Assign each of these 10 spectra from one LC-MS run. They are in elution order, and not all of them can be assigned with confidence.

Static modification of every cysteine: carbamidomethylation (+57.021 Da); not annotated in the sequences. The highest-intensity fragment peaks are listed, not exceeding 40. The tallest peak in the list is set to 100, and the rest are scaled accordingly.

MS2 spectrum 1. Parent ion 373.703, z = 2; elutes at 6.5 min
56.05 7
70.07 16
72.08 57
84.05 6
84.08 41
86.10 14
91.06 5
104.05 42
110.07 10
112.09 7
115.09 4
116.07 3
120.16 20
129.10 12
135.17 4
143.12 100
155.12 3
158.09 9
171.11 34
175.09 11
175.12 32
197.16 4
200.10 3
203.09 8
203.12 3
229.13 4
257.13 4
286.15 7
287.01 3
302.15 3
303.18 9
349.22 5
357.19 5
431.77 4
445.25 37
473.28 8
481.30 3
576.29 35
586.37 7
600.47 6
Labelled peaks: -
Peptide: no reliable match

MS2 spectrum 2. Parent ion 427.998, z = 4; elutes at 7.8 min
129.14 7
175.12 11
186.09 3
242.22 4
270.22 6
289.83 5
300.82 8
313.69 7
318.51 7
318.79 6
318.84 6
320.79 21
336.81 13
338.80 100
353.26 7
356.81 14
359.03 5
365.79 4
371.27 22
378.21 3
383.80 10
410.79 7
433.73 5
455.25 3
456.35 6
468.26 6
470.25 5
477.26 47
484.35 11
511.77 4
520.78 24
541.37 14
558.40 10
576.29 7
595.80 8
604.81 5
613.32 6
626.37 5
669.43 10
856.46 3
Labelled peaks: 175.12 [y1 +R], 470.25 [y4 +GHT], 626.37 [y5 +K(me2)], 313.69 [y5 2+], 378.21 [y6 2+ +E], 856.46 [y7 +T], 477.26 [y8 2+ +P], 318.51 [y8 3+], 520.78 [y9 2+ +S], 613.32 [y11 2+ +GQ], 270.22 [b2 +K(me2)I], 371.27 [b3 +T], 484.35 [b4 +I], 541.37 [b5 +G], 669.43 [b6 +Q], 468.26 [y8-H2O 2+], 511.77 [y9-H2O 2+], 576.29 [y10-NH3 2+], 604.81 [y11-NH3 2+], 353.26 [b3-H2O], 129.14 [a1], 242.22 [a2], 456.35 [a4], 186.09 [internal-GQ]
Peptide: K(me2)ITIGQSPTEK(me2)GHTR
Confidence in the match: strong
Intensity explained: 50%; Backbone bonds with an ion: 11 of 14; Stretches of unproven order: K1-I2, G12-T14

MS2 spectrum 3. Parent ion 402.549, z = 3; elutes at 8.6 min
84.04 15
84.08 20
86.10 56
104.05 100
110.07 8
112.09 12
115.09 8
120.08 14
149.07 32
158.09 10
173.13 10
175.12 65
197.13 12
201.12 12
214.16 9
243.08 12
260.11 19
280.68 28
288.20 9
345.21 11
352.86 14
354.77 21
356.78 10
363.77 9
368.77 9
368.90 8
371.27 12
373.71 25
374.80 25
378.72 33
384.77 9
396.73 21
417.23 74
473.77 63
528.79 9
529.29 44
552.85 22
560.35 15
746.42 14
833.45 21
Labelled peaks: 175.12 [y1 +R], 560.35 [y5], 280.68 [y5 2+], 746.42 [y7 +GE], 373.71 [y7 2+], 833.45 [y8 +S], 417.23 [y8 2+], 473.77 [y9 2+ +L], 260.11 [b2 +MQ], 158.09 [y1-NH3], 528.79 [y10-H2O 2+], 529.29 [y10-NH3 2+], 243.08 [b2-NH3], 173.13 [internal-LS-CO], 201.12 [internal-LS], 84.04 [imm. E-H2O], 86.10 [imm. L/I], 104.05 [imm. M], 112.09 [imm. R-NH3]
Peptide: MQLSGEGAK(me2)TR
Confidence in the match: strong
Intensity explained: 66%; Backbone bonds with an ion: 5 of 10; Stretches of unproven order: M1-Q2, G5-E6, G7-T10

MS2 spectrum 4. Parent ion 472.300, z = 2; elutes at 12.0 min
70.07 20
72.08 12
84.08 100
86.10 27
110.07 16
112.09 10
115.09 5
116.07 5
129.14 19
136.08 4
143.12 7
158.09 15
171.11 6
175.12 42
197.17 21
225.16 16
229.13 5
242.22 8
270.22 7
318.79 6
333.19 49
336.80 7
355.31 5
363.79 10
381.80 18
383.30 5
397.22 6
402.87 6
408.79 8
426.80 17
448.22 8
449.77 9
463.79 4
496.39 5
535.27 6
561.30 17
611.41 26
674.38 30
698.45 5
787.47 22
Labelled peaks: 175.12 [y1 +R], 333.19 [y3 +SA], 448.22 [y4 +D], 561.30 [y5 +L], 674.38 [y6 +I], 787.47 [y7 +L], 270.22 [b2 +(me2)-KL], 383.30 [b3 +I], 496.39 [b4 +L], 611.41 [b5 +D], 698.45 [b6 +S], 158.09 [y1-NH3], 229.13 [y2-NH3], 129.14 [a1], 242.22 [a2], 355.31 [a3], 463.79 [p-NH3 2+], 84.08 [imm. K-NH3], 86.10 [imm. L/I], 112.09 [imm. R-NH3]
Peptide: (me2)-KLILDSAR
Confidence in the match: moderate
Other possibilities: K(me2)LILDSAR [very weak]
Localization is not certain.

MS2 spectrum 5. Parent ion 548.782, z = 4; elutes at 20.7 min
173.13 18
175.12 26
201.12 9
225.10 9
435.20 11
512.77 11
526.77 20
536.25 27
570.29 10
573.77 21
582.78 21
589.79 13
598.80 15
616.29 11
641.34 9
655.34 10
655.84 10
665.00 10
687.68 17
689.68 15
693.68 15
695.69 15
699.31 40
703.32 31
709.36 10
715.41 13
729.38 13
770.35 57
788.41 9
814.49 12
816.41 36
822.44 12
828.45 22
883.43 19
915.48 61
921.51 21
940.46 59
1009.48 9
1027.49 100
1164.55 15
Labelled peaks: 175.12 [y1 +R], 435.20 [y3 +ME], 536.25 [y4 +T], 699.31 [y5 +Y], 770.35 [y6 +A], 883.43 [y7 +L], 940.46 [y8 +G], 1027.49 [y9 +S], 1164.55 [y10 +H], 582.78 [y10 2+], 693.68 [y19 3+], 201.12 [b2 +IS], 816.41 [b8], 655.34 [b13 2+], 1009.48 [y9-H2O], 573.77 [y10-H2O 2+], 173.13 [a2], 788.41 [a8], 225.10 [internal-HS], 655.84 [b13 2+ isotope]
Peptide: ISGASEK(me2)DIVHSGLAYTMER
Confidence in the match: moderate

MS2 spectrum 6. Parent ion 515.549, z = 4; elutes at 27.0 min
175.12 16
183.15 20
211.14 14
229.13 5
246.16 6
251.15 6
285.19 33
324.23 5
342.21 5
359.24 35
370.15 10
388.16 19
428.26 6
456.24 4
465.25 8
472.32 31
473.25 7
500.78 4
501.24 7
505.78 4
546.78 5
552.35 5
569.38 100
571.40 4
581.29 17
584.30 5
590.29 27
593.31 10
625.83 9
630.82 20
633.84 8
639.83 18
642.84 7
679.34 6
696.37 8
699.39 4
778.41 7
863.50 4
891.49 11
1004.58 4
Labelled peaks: 175.12 [y1 +R], 246.16 [y2 +A], 359.24 [y3 +L], 472.32 [y4 +L], 569.38 [y5 +P], 285.19 [y5 2+], 388.16 [b3 +YSH], 473.25 [b8 2+], 546.78 [b9 2+ +F], 590.29 [b10 2+ +S], 639.83 [b11 2+ +V], 696.37 [b12 2+ +L], 229.13 [y2-NH3], 342.21 [y3-NH3], 552.35 [y5-NH3], 370.15 [b3-H2O], 581.29 [b10-H2O 2+], 630.82 [b11-H2O 2+], 183.15 [internal-PL-CO], 211.14 [internal-PL], 251.15 [internal-HL], 324.23 [internal-PLL]
Peptide: YSHLSSNK(me2)FSVLVPLLAR
Confidence in the match: strong
Intensity explained: 79%; Backbone bonds with an ion: 11 of 17; Stretches of unproven order: Y1-H3, L4-K8

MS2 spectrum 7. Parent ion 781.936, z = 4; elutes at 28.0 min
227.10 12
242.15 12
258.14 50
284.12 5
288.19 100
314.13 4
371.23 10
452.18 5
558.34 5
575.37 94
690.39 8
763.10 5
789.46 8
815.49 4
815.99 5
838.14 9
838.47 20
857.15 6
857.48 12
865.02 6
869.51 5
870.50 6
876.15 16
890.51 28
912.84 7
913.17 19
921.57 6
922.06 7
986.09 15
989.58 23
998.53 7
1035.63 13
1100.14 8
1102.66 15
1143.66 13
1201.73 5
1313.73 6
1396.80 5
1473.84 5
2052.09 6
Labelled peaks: 575.37 [y4], 288.19 [y4 2+], 690.39 [y5 +D], 789.46 [y6 +V], 890.51 [y7 +T], 989.58 [y8 +V], 1102.66 [y9 +L], 1201.73 [y10 +V], 1473.84 [y13 +GSQ], 815.49 [y14 2+ +K(me2)], 865.02 [y15 2+ +V], 921.57 [y16 2+ +I], 986.09 [y17 2+ +E], 1035.63 [y18 2+ +V], 1100.14 [y19 2+ +E], 1143.66 [y20 2+ +S], 838.14 [y22 3+ +PE], 857.15 [y23 3+ +G], 1313.73 [y24 2+ +G], 876.15 [y24 3+], 258.14 [b3 +TGV], 371.23 [b4 +L], 558.34 [y4-NH3], 227.10 [internal-PE], 242.15 [internal-LQ], 284.12 [internal-GPE], 314.13 [internal-PES], 815.99 [y14 2+ isotope], 838.47 [y22 3+ isotope], 857.48 [y23 3+ isotope]
Peptide: TGVLQGGPESEVEIVK(me2)GSQVLVTVDPK(me2)FR
Confidence in the match: strong
Intensity explained: 88%; Backbone bonds with an ion: 20 of 28; Stretches of unproven order: T1-V3, P8-E9, G17-Q19, P26-R29

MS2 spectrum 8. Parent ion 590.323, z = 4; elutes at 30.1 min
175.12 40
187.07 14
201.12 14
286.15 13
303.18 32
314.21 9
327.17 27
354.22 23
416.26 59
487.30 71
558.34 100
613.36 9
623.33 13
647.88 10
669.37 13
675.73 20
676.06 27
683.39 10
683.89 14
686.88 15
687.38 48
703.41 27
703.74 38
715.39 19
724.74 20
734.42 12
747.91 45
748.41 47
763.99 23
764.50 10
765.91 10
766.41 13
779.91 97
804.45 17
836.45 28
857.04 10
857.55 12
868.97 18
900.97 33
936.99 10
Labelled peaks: 175.12 [y1 +R], 303.18 [y2 +Q], 416.26 [y3 +L], 487.30 [y4 +A], 558.34 [y5 +A], 687.38 [y6 +E], 675.73 [y18 3+], 724.74 [y19 3+ +M(ox)], 187.07 [b2 +GE], 623.33 [b11 2+], 715.39 [b13 2+ +LA], 779.91 [b14 2+ +E], 836.45 [b15 2+ +L], 900.97 [b16 2+ +E], 286.15 [y2-NH3], 669.37 [y6-H2O], 676.06 [y18 3+ isotope]
Peptide: GEM(ox)AIK(me2)DAQTK(me2)LAELEAALQR
Confidence in the match: moderate

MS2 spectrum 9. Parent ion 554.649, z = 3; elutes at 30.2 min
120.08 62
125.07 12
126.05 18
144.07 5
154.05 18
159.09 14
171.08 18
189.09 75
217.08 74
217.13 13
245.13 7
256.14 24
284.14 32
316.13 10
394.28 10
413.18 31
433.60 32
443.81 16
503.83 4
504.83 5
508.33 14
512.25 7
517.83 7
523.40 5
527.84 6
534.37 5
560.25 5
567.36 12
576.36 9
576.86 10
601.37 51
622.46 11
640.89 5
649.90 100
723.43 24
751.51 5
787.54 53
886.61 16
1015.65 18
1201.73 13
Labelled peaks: 534.37 [y4], 787.54 [y6 +PK(me2)], 394.28 [y6 2+], 886.61 [y7 +V], 443.81 [y7 2+], 1015.65 [y8 +E], 508.33 [y8 2+], 1201.73 [y9 +W], 601.37 [y9 2+], 649.90 [y10 2+ +P], 433.60 [y10 3+], 723.43 [y11 2+ +F], 217.08 [b2 +SE], 640.89 [y10-H2O 2+], 189.09 [a2], 217.13 [internal-FP-CO], 245.13 [internal-FP], 256.14 [internal-PW-CO], 284.14 [internal-PW], 316.13 [internal-WE], 413.18 [internal-PWE], 512.25 [internal-PWEV], 523.40 [internal-PK(me2)K(me2)L], 560.25 [internal-EFPW], 622.46 [internal-PK(me2)K(me2)LV], 120.08 [imm. F], 159.09 [imm. W]
Peptide: SEFPWEVPK(me2)K(me2)LVF
Confidence in the match: strong
Intensity explained: 85%; Backbone bonds with an ion: 7 of 12; Stretches of unproven order: S1-E2, P8-K9, K10-F13

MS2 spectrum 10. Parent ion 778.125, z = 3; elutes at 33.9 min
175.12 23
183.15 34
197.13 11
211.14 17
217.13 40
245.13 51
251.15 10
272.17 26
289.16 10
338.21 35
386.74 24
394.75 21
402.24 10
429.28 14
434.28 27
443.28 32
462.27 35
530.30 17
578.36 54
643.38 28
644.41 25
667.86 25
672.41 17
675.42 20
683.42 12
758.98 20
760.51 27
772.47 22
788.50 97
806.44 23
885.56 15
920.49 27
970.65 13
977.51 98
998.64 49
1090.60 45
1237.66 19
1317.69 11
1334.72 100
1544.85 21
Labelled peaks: 175.12 [y1 +R], 289.16 [y2 +N], 402.24 [y3 +L], 530.30 [y4 +Q], 643.38 [y5 +L], 806.44 [y6 +Y], 920.49 [y7 +N], 977.51 [y8 +G], 1090.60 [y9 +I], 1237.66 [y10 +F], 1334.72 [y11 +P], 667.86 [y11 2+], 1544.85 [y13 +PL], 578.36 [b6], 675.42 [b7 +P], 338.21 [b7 2+], 788.50 [b8 +I], 394.75 [b8 2+], 885.56 [b9 +P], 443.28 [b9 2+], 998.64 [b10 +L], 1317.69 [y11-NH3], 197.13 [b2-NH3], 434.28 [b9-H2O 2+], 760.51 [a8], 970.65 [a10], 183.15 [internal-LP-CO], 211.14 [internal-LP], 217.13 [internal-PF-CO], 245.13 [internal-PF], 462.27 [internal-PPGPI]
Peptide: GK(me2)LPPGPIPLPFIGNYLQLNR
Confidence in the match: strong
Intensity explained: 86%; Backbone bonds with an ion: 15 of 20; Stretches of unproven order: G1-G6

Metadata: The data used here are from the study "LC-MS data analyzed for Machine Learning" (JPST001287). Source organism: Mus musculus. Method study using machine learning to classify true peptide chromatographic peaks versus noise in LC-MS/MS data. Tryptic digests of a single mouse liver were analysed unlabelled for algorithm training and evaluation, and as a 1:1 mixture of light and heavy dimethyl-labelled peptides for a quantitative test. Liver homogenized in phase-transfer surfactant, reduced (TCEP), alkylated (iodoacetamide), digested with trypsin and Lys-C, StageTip C18 desalted; optional light/heavy dimethyl labelling; nanoLC (EASY-nLC 1000, C18) with Q Exactive MS/MS. Proteins were proteolysed with trypsin. Spectrometer: Q Exactive.